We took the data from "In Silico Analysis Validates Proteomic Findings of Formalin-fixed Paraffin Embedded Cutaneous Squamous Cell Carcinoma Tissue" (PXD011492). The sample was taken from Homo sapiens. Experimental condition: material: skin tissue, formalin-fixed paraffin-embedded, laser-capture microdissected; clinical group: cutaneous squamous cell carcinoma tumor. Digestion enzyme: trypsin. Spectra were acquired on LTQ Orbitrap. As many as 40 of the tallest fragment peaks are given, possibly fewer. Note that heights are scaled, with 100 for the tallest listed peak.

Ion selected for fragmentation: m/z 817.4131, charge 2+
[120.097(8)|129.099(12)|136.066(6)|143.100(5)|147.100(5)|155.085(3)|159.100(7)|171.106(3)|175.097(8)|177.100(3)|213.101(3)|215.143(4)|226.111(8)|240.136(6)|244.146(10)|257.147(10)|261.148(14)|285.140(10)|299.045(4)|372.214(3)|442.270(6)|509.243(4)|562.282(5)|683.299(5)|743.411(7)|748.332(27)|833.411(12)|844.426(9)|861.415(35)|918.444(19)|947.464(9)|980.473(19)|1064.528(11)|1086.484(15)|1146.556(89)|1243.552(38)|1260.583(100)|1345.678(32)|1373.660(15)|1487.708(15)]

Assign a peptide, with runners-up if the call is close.
REEFWLGLDNLNK 99%

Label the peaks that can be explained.
129.099 y1-H2O+ | 748.332 b5+ | 861.415 b6+ | 918.444 b7+ | 1243.552 b10-NH3+ | 1260.583 b10+ | 1345.678 a11+ | 1373.660 b11+ | 1487.708 b12+